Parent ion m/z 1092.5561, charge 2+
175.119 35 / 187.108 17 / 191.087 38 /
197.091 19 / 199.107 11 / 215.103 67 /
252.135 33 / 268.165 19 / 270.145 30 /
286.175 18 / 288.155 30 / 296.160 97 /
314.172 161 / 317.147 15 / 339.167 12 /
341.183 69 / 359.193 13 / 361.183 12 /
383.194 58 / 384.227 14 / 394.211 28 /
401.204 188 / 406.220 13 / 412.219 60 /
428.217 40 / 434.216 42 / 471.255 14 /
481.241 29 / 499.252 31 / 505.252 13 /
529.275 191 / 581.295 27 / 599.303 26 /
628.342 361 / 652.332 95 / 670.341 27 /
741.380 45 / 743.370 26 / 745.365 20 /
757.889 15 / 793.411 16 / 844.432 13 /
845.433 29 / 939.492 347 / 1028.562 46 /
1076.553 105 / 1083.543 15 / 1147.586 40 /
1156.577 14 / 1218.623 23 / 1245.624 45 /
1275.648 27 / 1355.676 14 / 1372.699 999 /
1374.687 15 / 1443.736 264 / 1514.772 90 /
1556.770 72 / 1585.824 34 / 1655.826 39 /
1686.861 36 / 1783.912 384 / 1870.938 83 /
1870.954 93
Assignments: y1 = 175.12 | a2 = 187.11 | b2-H2O = 197.09 | int. PT = 199.11 | b2 = 215.10 | int. PTA-H2O = 252.14 | int. VPA = 268.17 | int. PTA = 270.15 | a3 = 286.18 | int. TVS = 288.16 | b3-H2O = 296.16 | b3 = 314.17 | int. PTAA = 341.18 | y3 = 361.18 | b4-H2O = 383.19 | b4 = 401.20 | int. PTAAA = 412.22 | int. PGAAH = 434.22 | y5 = 529.28 | b6-H2O = 581.30 | b6 = 599.30 | y6 = 628.34 | b7-H2O = 652.33 | b7 = 670.34 | b8 = 741.38 | y7 = 743.37 | y16^2 = 757.89 | y17^2 = 793.41 | y9 = 939.49 | y10 = 1076.55 | prec-H2O^2 = 1083.54 | y11 = 1147.59 | y12 = 1218.62 | b14 = 1245.62 | y13 = 1275.65 | y14-NH3 = 1355.68 | y14 = 1372.70 | y15 = 1443.74 | y16 = 1514.77 | b17 = 1556.77 | y17 = 1585.82 | y18 = 1686.86 | y19 = 1783.91 | y20 = 1870.94
Peptide call: (ac)-ATVSPTAAAPGAAHPVDVPAGER
Estimated confidence: 0.99
Runners-up: n/a
Modified residues: acetylation on the N-terminus; Error: +0.3 ppm; Cleavages seen: 18 of 22; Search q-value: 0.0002; Protein match: Asp23/Gls24 family envelope stress response protein (SRIMR7_31910, A0ABY3Z8Y5); Location: 2-24; Protein's organism: Streptomyces rimosus

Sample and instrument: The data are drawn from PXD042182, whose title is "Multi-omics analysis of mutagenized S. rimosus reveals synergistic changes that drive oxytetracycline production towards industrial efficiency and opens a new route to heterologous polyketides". The sample was taken from Streptomyces rimosus subsp. rimosus. The sample: material: cells. Protease for the digest: trypsin. Measurements were performed with Q Exactive HF as the instrument. These are deconvoluted peaks, so an ion of higher charge, the precursor included, can appear at its 1+ m/z.